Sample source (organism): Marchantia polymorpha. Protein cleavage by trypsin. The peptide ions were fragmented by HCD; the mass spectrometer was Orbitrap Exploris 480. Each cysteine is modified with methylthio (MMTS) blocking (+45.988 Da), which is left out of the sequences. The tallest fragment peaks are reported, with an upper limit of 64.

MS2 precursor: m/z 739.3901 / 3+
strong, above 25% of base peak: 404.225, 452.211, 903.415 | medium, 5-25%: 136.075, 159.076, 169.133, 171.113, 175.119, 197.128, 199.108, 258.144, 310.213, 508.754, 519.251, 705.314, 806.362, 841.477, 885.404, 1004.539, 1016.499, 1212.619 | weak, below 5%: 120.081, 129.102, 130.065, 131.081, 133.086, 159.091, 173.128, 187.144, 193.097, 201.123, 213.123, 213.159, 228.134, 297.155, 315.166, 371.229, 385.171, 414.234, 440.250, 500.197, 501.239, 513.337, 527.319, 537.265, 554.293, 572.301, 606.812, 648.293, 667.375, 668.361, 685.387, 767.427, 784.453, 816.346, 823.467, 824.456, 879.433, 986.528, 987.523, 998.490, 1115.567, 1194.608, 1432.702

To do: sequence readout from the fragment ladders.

Precursor m/z 739.3901, charge 3+, neutral mass 2215.148 Da.

Reading the y ions from the C-terminus, with water plus a proton (19.018) as the start:
y1 175.119: +156.101 = R
y ion 404.225: +229.106 = possibly Q + T (order not shown)
y ion 519.251: +115.026 = maybe D
y ion 648.293: +129.042 = E
y ion 705.314: +57.021 = G
y ion 806.362: +101.048 = T
y ion 903.415: +97.053 = P
y ion 1016.499: +113.084 = L/I
y ion 1115.567: +99.068 = V
y ion 1212.619: +97.052 = P
y ion 1432.702: +220.083 = possibly G + Y (order not shown)
From the last y ion to the whole peptide (MH+): 783.45 = residues left unassigned

b ions in order from the N-terminus, measured from a proton (1.007):
b2 159.076: +158.069 = possibly A + S, or G + T (order not shown)
b3 258.144: +99.068 = V
b4 371.229: +113.085 = L/I
b6 572.301: +201.072 = possibly N + S (order not shown)
b7 685.387: +113.086 = L/I
b8 784.453: +99.066 = V
b9 841.477: +57.024 = G
b10 1004.539: +163.062 = Y

Putting the steps together: [158.069 Da]VL[201.072 Da]LVGYPVLPTGE[115.026 Da][229.106 Da]R. This is not a full sequence. Read L as L or I.

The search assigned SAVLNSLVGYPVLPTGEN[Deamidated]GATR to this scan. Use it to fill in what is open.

Gap 158.069 -> SA (158.069)
Gap 201.072 -> NS (201.075)
Gap 115.026 -> N[Deamidated] (115.027)
Gap 229.106 -> GAT (229.106)
The whole peptide comes to 2215.148 Da, against 2215.148 measured.

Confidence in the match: 0.98
Ion assignments:
131.081 a2
136.075 Imm-Y
159.076 b2
169.133 internal PV-28
171.113 internal AV
173.128 internal SL-28
175.119 y1
197.128 internal PV
199.108 internal PT
201.123 internal SL
213.159 internal VL
228.134 internal LN
258.144 b3
297.155 internal LNS-18
310.213 internal PVL
315.166 internal LNS
371.229 b4
385.171 internal PTGE
404.225 y4
414.234 internal VLNS
452.211 y9^2+
500.197 internal PTGEN[Deamidated]
501.239 y5-18
508.754 y10^2+
519.251 y5
554.293 b6-18
572.301 b6
606.812 y12^2+
648.293 y6
667.375 b7-18
668.361 b7-17
685.387 b7
705.314 y7
767.427 b8-17
784.453 b8
806.362 y8
823.467 b9-18
824.456 b9-17
841.477 b9
885.404 y9-18
903.415 y9
986.528 b10-18
998.490 y10-18
1004.539 b10
1016.499 y10
1115.567 y11
1194.608 y12-18
1212.619 y12
1432.702 y14